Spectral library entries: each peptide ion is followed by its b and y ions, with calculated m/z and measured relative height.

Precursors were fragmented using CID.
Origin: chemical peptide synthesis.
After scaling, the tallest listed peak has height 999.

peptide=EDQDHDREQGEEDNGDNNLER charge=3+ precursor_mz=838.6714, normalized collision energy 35
931.423[999] [y8],
645.331[810] [y5],
887.883[771] [y15²⁺],
792.296[705] [b13²⁺],
1013.926[671] [y17²⁺],
817.380[662] [y7],
1046.450[617] [y9],
945.396[550] [y16²⁺],
734.782[442] [b12²⁺],
1175.492[425] [y10],
935.341[420] [b16²⁺],
670.261[353] [b11²⁺],
740.248[280] [b6],
1361.556[254] [y12],
1170.448[216] [b20²⁺],
1153.450[197] [b9],
877.828[196] [b15²⁺],
577.229[187] [b9²⁺],
760.358[168] [y6],
605.740[156] [b10²⁺],
1135.469[145] [y19²⁺],
531.289[138] [y4],
652.771[122] [y11²⁺],
1025.392[99] [b8],
1105.926[96] [b19²⁺],
417.246[85] [y3],
513.200[82] [b8²⁺],
1049.384[78] [b18²⁺],
1304.535[78] [y11],
625.221[76] [b5],
849.317[73] [b14²⁺],
896.349[72] [b7],
304.162[70] [y2],
992.363[68] [b17²⁺],
588.250[59] [y10²⁺],
809.832[45] [y14²⁺],
681.282[33] [y12²⁺],
488.162[33] [b4],
1210.472[33] [b10],
1339.515[31] [b11],
1192.982[28] [y20²⁺],
448.678[26] [b7²⁺],
1583.584[22] [b13],
523.729[21] [y9²⁺],
1468.557[20] [b12],
373.135[18] [b3],
409.194[17] [y7²⁺],
1618.658[13] [y14],
1489.615[11] [y13],
323.169[6] [y5²⁺],
245.077[4] [b2],
266.148[2] [y4²⁺],
1754.648[1] [b15],
313.114[1] [b5²⁺],
1697.627[1] [b14],
1983.718[1] [b17]

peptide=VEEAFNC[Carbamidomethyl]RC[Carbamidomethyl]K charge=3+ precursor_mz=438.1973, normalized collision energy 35
542.737[999] [y8²⁺],
607.258[204] [y9²⁺],
229.118[105] [b2],
478.215[90] [y7²⁺],
429.198[39] [b4],
358.161[10] [b3],
442.697[8] [y6²⁺],
369.163[5] [y5²⁺],
312.141[2] [y4²⁺],
623.275[1] [y4],
307.143[1] [y2],
583.740[1] [b9²⁺],
576.266[1] [b5],
463.245[1] [y3],
690.309[1] [b6],
737.318[1] [y5],
147.113[1] [y1],
503.724[1] [b8²⁺],
154.075[1] [y2²⁺],
884.387[1] [y6]

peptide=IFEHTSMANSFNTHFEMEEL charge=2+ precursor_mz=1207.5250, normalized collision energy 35
1568.669[999] [y13],
934.398[850] [y7],
1617.711[828] [b14],
1786.741[824] [y15],
1497.631[767] [y12],
1031.462[729] [b9],
882.894[688] [b15²⁺],
917.419[667] [b8],
1383.589[661] [y11],
1480.653[631] [b13],
1149.488[625] [y9],
1887.789[599] [y16],
1379.605[586] [b12],
1764.780[515] [b15],
1035.445[478] [y8],
846.381[452] [b7],
1150.983[415] [y19²⁺],
1699.709[413] [y14],
1265.562[402] [b11],
1118.494[375] [b10],
1296.557[371] [y10],
628.309[365] [b5],
809.359[278] [b14²⁺],
1893.823[260] [b16],
527.261[256] [b4],
715.341[245] [b6],
797.339[207] [y6],
390.187[92] [y3],
390.202[92] [b3],
521.228[68] [y4],
650.270[66] [y5],
944.398[32] [y16²⁺],
749.319[12] [y12²⁺],
690.306[5] [b12²⁺]

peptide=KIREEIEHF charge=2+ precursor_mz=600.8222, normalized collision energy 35
518.283[999] [b8²⁺],
527.330[622] [b4],
898.499[283] [b7],
303.145[144] [y2],
769.457[88] [b6],
536.775[82] [y8²⁺],
656.373[63] [b5],
545.272[45] [y4],
432.188[34] [y3],
449.753[26] [b7²⁺],
398.287[24] [b3],
385.232[20] [b6²⁺],
1035.558[19] [b8],
803.357[17] [y6],
480.233[15] [y7²⁺],
959.458[14] [y7],
674.314[12] [y5],
1072.542[10] [y8],
402.182[3] [y6²⁺],
264.169[2] [b4²⁺],
242.186[2] [b2],
273.140[1] [y4²⁺]

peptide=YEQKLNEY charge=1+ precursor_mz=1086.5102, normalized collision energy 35
905.436[999] [b7],
662.351[629] [b5],
776.394[484] [b6],
794.404[256] [y6],
666.346[223] [y5],
549.267[186] [b4],
421.172[145] [b3],
923.447[50] [y7],
538.251[11] [y4],
311.124[4] [y2],
425.167[3] [y3]

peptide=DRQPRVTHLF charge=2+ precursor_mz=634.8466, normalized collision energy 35
616.345[999] [y5],
869.499[464] [y7],
577.333[330] [y9²⁺],
499.283[249] [y8²⁺],
1103.607[174] [b9],
495.765[145] [b8²⁺],
752.416[145] [b6],
990.523[74] [b8],
279.170[71] [y2],
435.253[59] [y7²⁺],
517.277[59] [y4],
772.446[55] [y6],
853.464[28] [b7],
497.247[26] [b4],
416.229[24] [y3],
997.558[24] [y8],
427.236[21] [b7²⁺],
400.194[20] [b3],
327.178[19] [b5²⁺],
653.348[14] [b5],
272.135[14] [b2],
1153.659[5] [y9]

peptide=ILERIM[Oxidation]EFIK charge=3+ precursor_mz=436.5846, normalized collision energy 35
541.289[999] [y8²⁺],
597.831[441] [y9²⁺],
227.175[59] [b2],
476.768[23] [y7²⁺],
398.717[6] [y6²⁺],
524.778[6] [b8²⁺],
407.265[5] [y3],
536.308[4] [y4],
581.320[4] [b9²⁺],
256.663[4] [b4²⁺],
356.218[4] [b3],
386.723[3] [b6²⁺],
1048.550[3] [b8],
625.403[2] [b5],
313.205[2] [b5²⁺],
342.175[2] [y5²⁺],
451.244[2] [b7²⁺],
147.113[2] [y1],
683.343[2] [y5],
512.319[1] [b4],
796.427[1] [y6],
901.481[1] [b7],
772.439[1] [b6],
260.197[1] [y2],
204.136[1] [y3²⁺]

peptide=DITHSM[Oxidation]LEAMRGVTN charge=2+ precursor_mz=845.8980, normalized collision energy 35
814.376[999] [b7],
729.347[544] [b13²⁺],
779.871[445] [b14²⁺],
788.385[413] [y14²⁺],
731.842[278] [y13²⁺],
748.377[196] [y7],
681.319[175] [y12²⁺],
651.302[99] [b11²⁺],
677.340[86] [y6],
679.813[75] [b12²⁺],
546.299[73] [y5],
554.257[72] [b5],
701.292[63] [b6],
467.225[61] [b4],
439.213[21] [y8²⁺],
390.198[18] [y4],
569.273[17] [y10²⁺],
472.213[16] [b8²⁺],
330.166[15] [b3],
573.252[14] [b10²⁺],
333.177[2] [y3]

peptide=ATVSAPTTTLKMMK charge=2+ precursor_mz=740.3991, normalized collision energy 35
1050.569[999] [y9],
654.357[198] [y12²⁺],
604.823[197] [y11²⁺],
1208.638[132] [y11],
1121.606[113] [y10],
278.153[95] [y2],
525.788[86] [y9²⁺],
561.307[65] [y10²⁺],
1333.685[64] [b13],
704.881[46] [y13²⁺],
667.346[40] [b13²⁺],
953.516[39] [y8],
409.194[38] [y3],
430.230[33] [b5],
537.289[31] [y4],
852.468[31] [y7],
1307.706[23] [y12],
1202.645[23] [b12],
751.420[21] [y6],
359.193[18] [b4],
1071.604[18] [b11],
650.373[18] [y5],
729.378[16] [b8],
527.282[15] [b6],
943.509[14] [b10],
272.160[12] [b3],
830.425[9] [b9],
477.262[8] [y8²⁺],
536.306[5] [b11²⁺],
628.330[4] [b7]

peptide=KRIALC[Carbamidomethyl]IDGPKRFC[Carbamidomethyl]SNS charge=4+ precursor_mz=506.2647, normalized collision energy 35
498.240[999] [y8²⁺],
639.670[741] [b16³⁺],
526.751[457] [y9²⁺],
485.779[335] [b8²⁺],
640.806[273] [y11²⁺],
631.986[182] [y16³⁺],
720.822[176] [y12²⁺],
584.264[160] [y10²⁺],
518.578[149] [y13³⁺],
469.325[77] [b4],
428.265[64] [b7²⁺],
582.409[58] [b5],
572.645[56] [b14³⁺],
371.723[54] [b6²⁺],
291.708[44] [b5²⁺],
626.863[41] [b11²⁺],
514.289[32] [b9²⁺],
467.155[31] [y4],
614.224[30] [y5],
562.816[30] [b10²⁺],
542.257[28] [y14³⁺],
777.364[25] [y13²⁺],
519.301[22] [b13³⁺],
449.714[21] [y7²⁺],
970.550[21] [b8],
579.952[20] [y15³⁺],
770.325[16] [y6],
398.287[15] [b3],
418.245[11] [b11³⁺],
307.125[10] [y3],
385.666[10] [y6²⁺],
300.145[9] [y7³⁺],
157.113[8] [b4³⁺],
220.093[8] [y2],
742.439[7] [b6],
285.203[7] [b2],
812.882[7] [y14²⁺],
778.448[6] [b13²⁺],
351.503[6] [y9³⁺],
947.475[5] [y16²⁺],
858.463[5] [b14²⁺],
1027.572[4] [b9],
855.523[4] [b7],
375.546[4] [b10³⁺],
898.420[3] [y7],
324.188[3] [b8³⁺],
235.166[3] [b4²⁺],
248.151[3] [b6³⁺],
869.424[3] [y15²⁺],
901.979[2] [b15²⁺],
1052.494[2] [y9],
332.496[2] [y8³⁺],
343.195[1] [b9³⁺],
1167.521[1] [y10],
995.473[1] [y8],
143.105[1] [b2²⁺]

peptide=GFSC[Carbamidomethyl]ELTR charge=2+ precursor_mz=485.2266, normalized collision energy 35
765.356[999] [y6],
383.182[819] [y6²⁺],
276.167[270] [y2],
678.324[240] [y5],
205.097[229] [b2],
694.286[202] [b6],
518.293[200] [y4],
292.129[134] [b3],
389.251[122] [y3],
795.334[107] [b7],
175.119[84] [y1],
456.716[76] [y7²⁺],
452.160[67] [b4],
581.202[63] [b5],
339.666[58] [y5²⁺]

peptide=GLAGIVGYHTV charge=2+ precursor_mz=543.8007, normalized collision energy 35
675.346[999] [y6],
576.278[722] [y5],
412.255[668] [b5],
511.324[526] [b6],
485.261[249] [b10²⁺],
458.748[233] [y9²⁺],
356.193[209] [y3],
515.290[177] [y10²⁺],
868.468[173] [b9],
845.452[157] [y8],
731.409[152] [b8],
519.256[151] [y4],
969.515[130] [b10],
568.345[114] [b7],
916.489[102] [y9],
299.171[90] [b4],
219.134[86] [y2],
788.430[71] [y7],
242.150[68] [b3],
338.177[39] [y6²⁺],
171.113[32] [b2],
423.229[19] [y8²⁺],
434.737[14] [b9²⁺],
288.642[3] [y5²⁺],
1029.573[1] [y10]